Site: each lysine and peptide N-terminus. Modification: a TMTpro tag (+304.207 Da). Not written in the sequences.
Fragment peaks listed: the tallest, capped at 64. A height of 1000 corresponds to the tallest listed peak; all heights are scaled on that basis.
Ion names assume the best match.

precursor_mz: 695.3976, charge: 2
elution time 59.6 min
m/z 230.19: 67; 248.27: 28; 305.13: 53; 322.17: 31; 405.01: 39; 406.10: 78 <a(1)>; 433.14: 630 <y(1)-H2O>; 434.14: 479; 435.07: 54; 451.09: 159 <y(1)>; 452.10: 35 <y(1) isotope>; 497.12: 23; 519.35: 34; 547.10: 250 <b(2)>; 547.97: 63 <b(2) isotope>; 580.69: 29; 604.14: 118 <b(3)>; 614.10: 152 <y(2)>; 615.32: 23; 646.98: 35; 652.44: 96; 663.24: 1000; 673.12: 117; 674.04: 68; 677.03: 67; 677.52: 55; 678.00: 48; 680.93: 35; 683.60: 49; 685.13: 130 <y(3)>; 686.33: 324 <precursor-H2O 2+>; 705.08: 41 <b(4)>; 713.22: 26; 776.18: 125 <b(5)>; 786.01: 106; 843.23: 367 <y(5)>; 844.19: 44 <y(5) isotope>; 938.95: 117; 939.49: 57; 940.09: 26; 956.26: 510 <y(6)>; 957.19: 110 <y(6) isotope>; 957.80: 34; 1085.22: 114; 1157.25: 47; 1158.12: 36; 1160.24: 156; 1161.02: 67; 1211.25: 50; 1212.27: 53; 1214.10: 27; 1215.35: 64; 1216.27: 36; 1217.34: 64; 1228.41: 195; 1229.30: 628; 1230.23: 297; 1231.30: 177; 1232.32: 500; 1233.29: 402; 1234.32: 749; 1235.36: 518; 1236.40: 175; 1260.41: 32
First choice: ELGTAM[Dioxidation]K (prob. 0.90)
Formula: C47[13C]14H106N10[15N]4O19S; Theoretical neutral mass: 1388.7830 Da; Backbone bonds with an ion: 6 of 6; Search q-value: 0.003; Measured neutral mass: 1388.781 Da; Stretches of unproven order: none

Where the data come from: Taxonomy: Bacillus phage SPO1. Experimental condition: material: phage-infected cell lysate; extract: soluble protein after heat treatment (PISA); multiplexed conditions: buffer control, 3′3′-cGAMP 200 µM, 3′3′-cGG 200 µM; heat gradient 48–58 °C. Protease for the digest: trypsin. Mass spectrometer Orbitrap Eclipse, fragmentation CID. Fragments were measured at unit resolution, so match them within 0.5 m/z.